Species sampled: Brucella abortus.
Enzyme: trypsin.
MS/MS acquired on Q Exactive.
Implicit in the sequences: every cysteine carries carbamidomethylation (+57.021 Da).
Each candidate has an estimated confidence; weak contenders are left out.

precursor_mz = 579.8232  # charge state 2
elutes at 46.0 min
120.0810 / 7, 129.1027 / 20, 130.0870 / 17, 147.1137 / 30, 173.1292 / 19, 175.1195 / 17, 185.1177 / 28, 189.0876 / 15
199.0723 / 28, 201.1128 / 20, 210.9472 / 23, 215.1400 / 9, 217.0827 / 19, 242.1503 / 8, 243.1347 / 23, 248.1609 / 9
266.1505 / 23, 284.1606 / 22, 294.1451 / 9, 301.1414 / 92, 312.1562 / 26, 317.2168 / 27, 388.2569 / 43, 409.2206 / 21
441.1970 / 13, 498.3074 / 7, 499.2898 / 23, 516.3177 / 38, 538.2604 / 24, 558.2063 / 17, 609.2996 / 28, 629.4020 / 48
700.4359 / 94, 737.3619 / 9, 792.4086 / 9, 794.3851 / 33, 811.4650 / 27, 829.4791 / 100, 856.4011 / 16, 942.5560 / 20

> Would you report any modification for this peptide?
No modifications to list.

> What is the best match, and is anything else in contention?
ESIEALQAGLK (confidence 99%)

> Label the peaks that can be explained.
147.11 y1 +K, 317.22 y3 +GL, 388.26 y4 +A, 516.32 y5 +Q, 629.40 y6 +L, 700.44 y7 +A, 829.48 y8 +E, 942.56 y9 +I, 217.08 b2 +ES, 129.10 y1-H2O, 130.09 y1-NH3, 499.29 y5-NH3, 811.47 y8-H2O, 199.07 b2-H2O, 312.16 b3-H2O, 441.20 b4-H2O, 189.09 a2, 215.14 int. IE-CO, 242.15 int. LQ, 243.13 int. IE

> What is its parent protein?
2-oxoadipate dioxygenase/decarboxylase (BruAb2_0326, Q579C6), residues 450 to 460.

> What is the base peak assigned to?
m/z 829.4791 = y8; the last 8 residues (EALQAGLK), charge 1+.

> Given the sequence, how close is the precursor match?
Referenced to the computed m/z of 579.8219, the error is +2.3 ppm.